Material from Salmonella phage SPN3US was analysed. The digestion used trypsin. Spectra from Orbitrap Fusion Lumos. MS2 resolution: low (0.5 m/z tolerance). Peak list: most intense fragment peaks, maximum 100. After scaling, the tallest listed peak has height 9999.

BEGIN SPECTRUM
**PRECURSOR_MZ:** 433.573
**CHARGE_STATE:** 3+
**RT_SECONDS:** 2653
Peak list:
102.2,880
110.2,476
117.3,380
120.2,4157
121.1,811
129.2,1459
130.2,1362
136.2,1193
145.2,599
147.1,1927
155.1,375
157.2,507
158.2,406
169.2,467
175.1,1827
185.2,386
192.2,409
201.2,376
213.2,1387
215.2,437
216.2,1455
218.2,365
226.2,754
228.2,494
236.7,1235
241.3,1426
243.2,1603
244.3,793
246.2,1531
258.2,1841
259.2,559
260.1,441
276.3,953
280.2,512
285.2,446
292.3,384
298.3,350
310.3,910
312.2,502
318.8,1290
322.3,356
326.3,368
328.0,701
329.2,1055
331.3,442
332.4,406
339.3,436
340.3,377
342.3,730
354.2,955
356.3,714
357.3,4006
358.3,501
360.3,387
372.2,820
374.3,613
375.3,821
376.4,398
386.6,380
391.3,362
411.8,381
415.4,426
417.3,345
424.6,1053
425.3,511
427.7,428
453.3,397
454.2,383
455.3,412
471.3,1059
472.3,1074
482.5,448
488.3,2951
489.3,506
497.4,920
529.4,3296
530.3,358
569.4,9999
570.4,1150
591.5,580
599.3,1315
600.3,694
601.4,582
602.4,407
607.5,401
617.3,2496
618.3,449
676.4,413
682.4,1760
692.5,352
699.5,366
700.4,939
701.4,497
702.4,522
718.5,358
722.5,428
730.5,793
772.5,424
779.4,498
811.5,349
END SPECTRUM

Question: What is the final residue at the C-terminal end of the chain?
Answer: Lysine, written K.

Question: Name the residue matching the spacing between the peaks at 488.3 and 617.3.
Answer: Here the gap is 129.0, a match for glutamate (E) with its residue mass of 129.0.

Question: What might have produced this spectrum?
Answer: TRVPDLENQVK
Match probability: 99%

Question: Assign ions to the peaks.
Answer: 129.2 = y1-H2O; 147.1 = y1; 241.3 = b2-NH3; 246.2 = y2; 258.2 = b2; 276.3 = b5-H2O++; 329.2 = a3; 357.3 = b3; 358.3 = b3 iso1; 374.3 = y3; 471.3 = y4-NH3; 488.3 = y4; 489.3 = y4 iso1; 569.4 = b5; 570.4 = b5 iso1; 599.3 = y10++ or y5-H2O; 617.3 = y5; 618.3 = y5 iso1; 682.4 = b6; 730.5 = y6; 811.5 = b7

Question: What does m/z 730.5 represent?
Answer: m/z 730.5 is y6: the last 6 residues (LENQVK), charge 1+.

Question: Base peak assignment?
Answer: m/z 569.4 is b5: the first 5 residues (TRVPD), charge 1+.

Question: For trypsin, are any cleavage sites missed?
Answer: 1 left uncut: after R2.